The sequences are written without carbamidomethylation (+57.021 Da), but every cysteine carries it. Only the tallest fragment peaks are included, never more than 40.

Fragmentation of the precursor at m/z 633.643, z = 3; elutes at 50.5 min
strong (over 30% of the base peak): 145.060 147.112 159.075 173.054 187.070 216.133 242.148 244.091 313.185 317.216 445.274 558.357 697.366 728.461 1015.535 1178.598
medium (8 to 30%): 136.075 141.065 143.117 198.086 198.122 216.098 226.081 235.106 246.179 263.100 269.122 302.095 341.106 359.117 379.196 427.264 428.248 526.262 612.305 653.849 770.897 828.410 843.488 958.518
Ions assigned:
  136.075 immonium Y
  145.060 a2+
  147.112 y1+
  159.075 internal DA-CO
  173.054 b2+
  187.070 internal DA
  198.122 internal SK-H2O
  216.098 a3+
  216.133 internal SK
  226.081 b3-H2O+
  235.106 internal FS
  242.148 internal LQ
  244.091 b3+
  246.179 y2+
  263.100 internal DF
  302.095 internal DAD
  313.185 internal LQA
  317.216 y3+
  341.106 b4-H2O+
  359.117 b4+
  379.196 internal SKY
  427.264 y4-H2O+
  428.248 y4-NH3+
  445.274 y4+
  526.262 internal FSKY
  558.357 y5+
  653.849 y12++
  697.366 y13++
  728.461 y7+
  770.897 y14++
  828.410 y15++
  843.488 y8+
  958.518 y9+
  1015.535 y10+
  1178.598 y11+
Hits:
- GDADFSKYGDDGILQAVK (confident)
Mods: none | Formula: C83H127N21O30 | Calculated monoisotopic mass: 1897.9058 Da | Observed mass: 1897.907 Da | Residues whose order the peaks leave open: G1-D2, G12-I13

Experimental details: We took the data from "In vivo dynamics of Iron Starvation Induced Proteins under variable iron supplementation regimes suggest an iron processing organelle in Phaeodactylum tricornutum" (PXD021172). Organism: Phaeodactylum tricornutum. The protease here was trypsin. Acquisition instrument: Q Exactive Plus.